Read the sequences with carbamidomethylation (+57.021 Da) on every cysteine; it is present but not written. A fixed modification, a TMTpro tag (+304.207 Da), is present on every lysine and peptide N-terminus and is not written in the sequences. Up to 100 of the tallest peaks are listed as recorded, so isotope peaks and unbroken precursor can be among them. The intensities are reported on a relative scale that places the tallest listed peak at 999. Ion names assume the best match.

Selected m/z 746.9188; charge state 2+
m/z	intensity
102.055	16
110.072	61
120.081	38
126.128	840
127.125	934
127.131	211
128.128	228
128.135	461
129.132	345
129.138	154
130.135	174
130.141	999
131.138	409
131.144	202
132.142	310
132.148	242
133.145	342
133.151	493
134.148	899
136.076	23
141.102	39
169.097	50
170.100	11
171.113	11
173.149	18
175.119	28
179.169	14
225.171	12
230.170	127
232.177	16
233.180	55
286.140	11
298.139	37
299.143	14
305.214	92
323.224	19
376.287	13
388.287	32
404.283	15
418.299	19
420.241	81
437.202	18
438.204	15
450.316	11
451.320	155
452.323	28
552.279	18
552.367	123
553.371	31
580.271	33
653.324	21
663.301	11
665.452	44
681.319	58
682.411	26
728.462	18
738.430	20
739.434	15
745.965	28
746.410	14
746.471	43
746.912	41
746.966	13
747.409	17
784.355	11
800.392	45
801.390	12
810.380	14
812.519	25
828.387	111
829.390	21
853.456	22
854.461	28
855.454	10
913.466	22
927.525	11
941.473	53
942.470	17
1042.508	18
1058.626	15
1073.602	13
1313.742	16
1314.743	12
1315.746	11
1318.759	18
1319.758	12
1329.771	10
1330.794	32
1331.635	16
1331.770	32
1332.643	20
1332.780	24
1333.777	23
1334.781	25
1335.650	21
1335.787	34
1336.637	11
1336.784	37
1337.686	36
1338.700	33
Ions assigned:
mz,ion
451.320,y(1)
552.367,y(2)
665.452,y(3)
812.519,y(4)
1073.602,y(6)
420.241,b(1)
580.271,b(2)
681.319,b(3)
828.387,b(4)
941.473,b(5)
810.380,b(4)-H2O
552.279,a(2)
653.324,a(3)
800.392,a(4)
120.081,Imm-F
305.214,cleaved tag
126.128,reporter ion
127.125,reporter ion
127.131,reporter ion
128.128,reporter ion
128.135,reporter ion
129.132,reporter ion
129.138,reporter ion
130.135,reporter ion
130.141,reporter ion
131.138,reporter ion
131.144,reporter ion
132.142,reporter ion
132.148,reporter ion
133.145,reporter ion
133.151,reporter ion
134.148,reporter ion
452.323,y(1) isotope
553.371,y(2) isotope
801.390,a(4) isotope
829.390,b(4) isotope
942.470,b(5) isotope
Suggested sequence: DCTFITK - 99%
Mods: only the fixed ones
Mass error: -1.5 ppm
Intensity explained: 85%
Bond coverage: 6 of 6
Protein: Dipeptidyl peptidase 4 (DPP4, P27487)
Order not fixed by the main ion series: none

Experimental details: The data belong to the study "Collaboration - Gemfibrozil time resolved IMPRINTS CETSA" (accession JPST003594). The sample is from Homo sapiens. Recorded for this sample: strain: PC3; fraction: 12. The sample was digested using trypsin. The peptide ions were fragmented by HCD; the mass spectrometer was Q Exactive.